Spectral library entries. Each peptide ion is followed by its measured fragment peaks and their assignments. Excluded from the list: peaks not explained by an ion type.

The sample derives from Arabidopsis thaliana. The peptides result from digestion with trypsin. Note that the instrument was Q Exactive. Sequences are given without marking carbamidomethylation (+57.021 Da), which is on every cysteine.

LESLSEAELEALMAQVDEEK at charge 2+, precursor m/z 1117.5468
520.224   16 (y4)
619.294   18 (y5)
730.338   14 (y6-NH3)
747.361   27 (y6)
818.391   51 (y7)
949.438   63 (y8)
1062.528   30 (y9)
1133.561   66 (y10)
1262.600   100 (y11)
1375.695   94 (y12)
1504.723   59 (y13)
1575.766   89 (y14)
1791.828   61 (y16)
Confidence: almost certain, 99%

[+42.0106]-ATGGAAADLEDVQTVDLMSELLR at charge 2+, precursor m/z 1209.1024
329.154   39 (b4)
429.200   8 (internal ADLE)
471.224   44 (b6)
542.259   19 (b7)
617.370   12 (y5)
657.289   9 (b8)
748.399   15 (y6)
861.499   17 (y7)
976.522   61 (y8)
1176.635   51 (y10)
1304.687   66 (y11)
1403.757   31 (y12)
1518.797   71 (y13)
1647.840   94 (y14)
1875.927   100 (y16)
Confidence: almost certain, 99%